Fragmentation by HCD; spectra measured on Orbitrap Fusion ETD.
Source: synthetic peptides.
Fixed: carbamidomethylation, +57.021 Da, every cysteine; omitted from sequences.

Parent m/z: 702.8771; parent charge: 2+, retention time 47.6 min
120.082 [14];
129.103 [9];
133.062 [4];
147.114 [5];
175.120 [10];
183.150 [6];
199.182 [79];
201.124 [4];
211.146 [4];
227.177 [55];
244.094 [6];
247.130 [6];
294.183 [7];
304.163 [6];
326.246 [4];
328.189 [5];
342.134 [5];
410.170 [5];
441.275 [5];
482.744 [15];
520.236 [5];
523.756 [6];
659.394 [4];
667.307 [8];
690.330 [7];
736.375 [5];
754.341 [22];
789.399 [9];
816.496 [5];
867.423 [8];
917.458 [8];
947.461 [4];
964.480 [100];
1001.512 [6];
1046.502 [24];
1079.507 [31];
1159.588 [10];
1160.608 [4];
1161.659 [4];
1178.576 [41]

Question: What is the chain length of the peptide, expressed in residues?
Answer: Its length is 12 residues.

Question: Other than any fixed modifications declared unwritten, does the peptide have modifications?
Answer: No, there is none to report.

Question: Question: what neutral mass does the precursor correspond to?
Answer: 1403.740 Da, which is the difference m/z − 1.00728 multiplied by 2.

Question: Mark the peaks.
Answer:
y8 964.480
a2 199.182
b2 227.177
y10 1178.576
y9 1079.507
y6 754.341
y8++ 482.744
F immonium 120.082
y1 175.120
y5 667.307
y7 867.423
y2 304.163
int. PL-CO 183.150
y4 520.236
int. IVD 328.189
b4 441.275
int. PL 211.146
b3 326.246
int. LS 201.124
y8-NH3 947.461

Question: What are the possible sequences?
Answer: IIVDPLSFSEER
Posterior probability: 99%

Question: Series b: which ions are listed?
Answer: b2, b3 and b4.